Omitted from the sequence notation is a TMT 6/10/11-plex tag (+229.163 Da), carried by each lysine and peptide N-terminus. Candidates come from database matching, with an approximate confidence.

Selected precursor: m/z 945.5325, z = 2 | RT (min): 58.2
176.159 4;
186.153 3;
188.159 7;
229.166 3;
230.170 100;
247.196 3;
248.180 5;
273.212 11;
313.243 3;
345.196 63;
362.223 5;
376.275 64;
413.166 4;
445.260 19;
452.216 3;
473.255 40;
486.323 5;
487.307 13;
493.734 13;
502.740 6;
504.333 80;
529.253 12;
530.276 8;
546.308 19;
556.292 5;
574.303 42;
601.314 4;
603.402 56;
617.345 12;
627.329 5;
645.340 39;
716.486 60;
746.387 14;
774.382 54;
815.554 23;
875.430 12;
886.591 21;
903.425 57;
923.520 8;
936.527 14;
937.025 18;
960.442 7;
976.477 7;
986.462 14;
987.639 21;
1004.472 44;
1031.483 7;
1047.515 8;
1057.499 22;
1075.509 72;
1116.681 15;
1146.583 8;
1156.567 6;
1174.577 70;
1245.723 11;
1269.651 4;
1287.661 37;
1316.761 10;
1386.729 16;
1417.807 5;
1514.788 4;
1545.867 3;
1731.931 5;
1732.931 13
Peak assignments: 376.275 -> y1; 504.333 -> y2; 603.402 -> y3; 716.486 -> y4; 815.554 -> y5; 886.591 -> y6; 987.639 -> y7; 1116.681 -> y8; 1245.723 -> y9; 1316.761 -> y10; 1417.807 -> y11; 1545.867 -> y12; 345.196 -> b1; 473.255 -> b2; 574.303 -> b3; 645.340 -> b4; 774.382 -> b5; 903.425 -> b6; 1004.472 -> b7; 1075.509 -> b8; 1174.577 -> b9; 1287.661 -> b10; 1386.729 -> b11; 1514.788 -> b12; 486.323 -> y2-H2O; 487.307 -> y2-NH3; 556.292 -> b3-H2O; 627.329 -> b4-H2O; 986.462 -> b7-H2O; 1057.499 -> b8-H2O; 1156.567 -> b9-H2O; 1269.651 -> b10-H2O; 445.260 -> a2; 546.308 -> a3; 617.345 -> a4; 746.387 -> a5; 875.430 -> a6; 976.477 -> a7; 1047.515 -> a8; 1146.583 -> a9; 936.527 -> precursor-H2O(2+); 937.025 -> precursor-NH3(2+); 230.170 -> tag ion
Rank 1: DQTAEETAVLVQK
Confidence: high, 99%
PTMs: only the fixed ones | Theoretical neutral mass: 1889.0512 Da | Error: -0.4 ppm | Bonds covered: 12 of 12 | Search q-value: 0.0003 | Protein: Sorbitol dehydrogenase (Sord1, Q960H1) | Residues: 223-235 | Species: Drosophila melanogaster | Residues whose order the peaks leave open: none

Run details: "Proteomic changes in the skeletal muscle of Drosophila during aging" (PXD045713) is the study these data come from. The sample was prepared from Drosophila melanogaster. Experimental condition: run type: fraction series; strain: w1118; material: thorax (skeletal muscle), male; mixed conditions: age 1 week and 8 weeks; fraction: 4. The proteins were cleaved with trypsin. Mass spectrometer Orbitrap Fusion, fragmentation HCD.